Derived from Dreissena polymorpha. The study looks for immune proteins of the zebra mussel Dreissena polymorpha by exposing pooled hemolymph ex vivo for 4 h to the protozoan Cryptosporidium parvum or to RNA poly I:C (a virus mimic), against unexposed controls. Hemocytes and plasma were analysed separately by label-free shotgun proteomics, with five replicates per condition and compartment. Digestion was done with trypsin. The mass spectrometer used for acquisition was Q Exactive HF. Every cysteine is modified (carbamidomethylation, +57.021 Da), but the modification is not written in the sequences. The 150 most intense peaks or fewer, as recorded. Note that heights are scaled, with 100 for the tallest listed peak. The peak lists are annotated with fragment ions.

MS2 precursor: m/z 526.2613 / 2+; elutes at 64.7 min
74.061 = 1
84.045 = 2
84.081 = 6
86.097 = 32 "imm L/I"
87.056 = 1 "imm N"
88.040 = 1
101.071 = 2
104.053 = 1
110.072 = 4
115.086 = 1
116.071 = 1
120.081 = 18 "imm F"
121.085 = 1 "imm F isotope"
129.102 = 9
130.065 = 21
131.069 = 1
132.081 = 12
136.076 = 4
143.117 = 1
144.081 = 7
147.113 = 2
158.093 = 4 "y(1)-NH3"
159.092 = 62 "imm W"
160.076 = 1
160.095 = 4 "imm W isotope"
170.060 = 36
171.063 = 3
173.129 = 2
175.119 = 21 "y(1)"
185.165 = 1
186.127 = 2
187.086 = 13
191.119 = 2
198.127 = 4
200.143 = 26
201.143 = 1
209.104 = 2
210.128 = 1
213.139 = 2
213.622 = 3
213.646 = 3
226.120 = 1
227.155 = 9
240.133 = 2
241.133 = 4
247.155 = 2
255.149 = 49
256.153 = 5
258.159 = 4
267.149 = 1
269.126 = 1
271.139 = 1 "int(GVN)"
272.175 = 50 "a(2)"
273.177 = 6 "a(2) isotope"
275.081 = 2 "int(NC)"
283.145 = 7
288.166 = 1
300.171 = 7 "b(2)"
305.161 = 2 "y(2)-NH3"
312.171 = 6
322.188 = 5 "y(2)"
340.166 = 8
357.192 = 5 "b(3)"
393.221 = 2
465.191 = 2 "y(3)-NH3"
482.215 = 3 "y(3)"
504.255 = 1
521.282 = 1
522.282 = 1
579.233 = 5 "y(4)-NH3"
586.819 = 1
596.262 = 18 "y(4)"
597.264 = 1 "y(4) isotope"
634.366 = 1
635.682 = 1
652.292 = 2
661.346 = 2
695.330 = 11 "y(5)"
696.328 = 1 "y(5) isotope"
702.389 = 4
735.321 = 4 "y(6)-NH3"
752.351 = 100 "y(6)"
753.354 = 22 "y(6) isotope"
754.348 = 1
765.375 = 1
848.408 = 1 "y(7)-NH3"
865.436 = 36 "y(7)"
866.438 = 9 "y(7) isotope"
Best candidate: WLGVNCFR
Probability correct: 99%
Close rivals: none in contention
Mods: only the fixed ones | Chemical formula: C48H70N14O11S | Calculated monoisotopic mass: 1050.5069 Da | Precursor mass error: +1.1 ppm | Intensity explained: 59% | Bond coverage: 7 of 7 | From protein: Beta-glucuronidase (DPMN_007002, A0A9D4MWH5) | Location: 375-382 | Species: Dreissena polymorpha | Measured neutral mass: 1050.508 Da | Stretches of unproven order: none